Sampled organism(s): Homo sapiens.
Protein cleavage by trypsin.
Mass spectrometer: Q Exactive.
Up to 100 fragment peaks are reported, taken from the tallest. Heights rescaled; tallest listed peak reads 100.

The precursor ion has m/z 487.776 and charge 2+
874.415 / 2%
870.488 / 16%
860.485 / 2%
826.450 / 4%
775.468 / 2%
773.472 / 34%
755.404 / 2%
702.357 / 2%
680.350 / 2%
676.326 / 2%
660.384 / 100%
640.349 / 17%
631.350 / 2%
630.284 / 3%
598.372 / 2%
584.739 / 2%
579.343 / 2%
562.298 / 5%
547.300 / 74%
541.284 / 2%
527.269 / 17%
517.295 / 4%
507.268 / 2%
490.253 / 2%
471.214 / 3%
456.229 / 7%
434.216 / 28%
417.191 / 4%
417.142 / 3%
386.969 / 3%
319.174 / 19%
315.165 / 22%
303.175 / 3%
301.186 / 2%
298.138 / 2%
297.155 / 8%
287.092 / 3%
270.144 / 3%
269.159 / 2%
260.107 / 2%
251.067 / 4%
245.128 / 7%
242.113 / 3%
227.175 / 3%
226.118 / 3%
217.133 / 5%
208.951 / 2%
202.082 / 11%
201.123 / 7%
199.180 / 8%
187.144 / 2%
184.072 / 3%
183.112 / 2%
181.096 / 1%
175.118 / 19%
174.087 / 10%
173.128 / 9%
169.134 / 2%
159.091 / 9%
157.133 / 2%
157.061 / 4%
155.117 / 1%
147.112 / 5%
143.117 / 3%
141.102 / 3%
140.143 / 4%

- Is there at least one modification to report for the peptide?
  No modifications to list.

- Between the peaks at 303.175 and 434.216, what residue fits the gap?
  gap=131.041; residue=methionine (M); residue mass=131.040

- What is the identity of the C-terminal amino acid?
  Arginine, i.e. R.

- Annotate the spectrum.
  internal-SL-CO 173.128
a(2) 174.087
y(1) 175.118
internal-SL-H2O 183.112
b(2)-H2O 184.072
internal-LL-CO 199.180
internal-SL 201.123
b(2) 202.082
internal-LL 227.175
internal-MQ 260.107
b(3)-H2O 297.155
b(3)-NH3 298.138
y(2) 303.175
b(3) 315.165
y(3)-NH3 417.191
y(3) 434.216
y(4) 547.300
y(5) 660.384
y(6) 773.472

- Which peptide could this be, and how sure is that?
  NSLLLMQR
Confidence in the match: confident

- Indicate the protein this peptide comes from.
  Actin filament-associated protein 1-like 2 (AFAP1L2, Q8N4X5), residues 474 to 481.

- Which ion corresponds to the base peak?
  m/z 660.384 corresponds to y(5), i.e. the last 5 residues (LLMQR), charge 1+.

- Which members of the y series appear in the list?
  y1, y2, y3, y4, y5 and y6.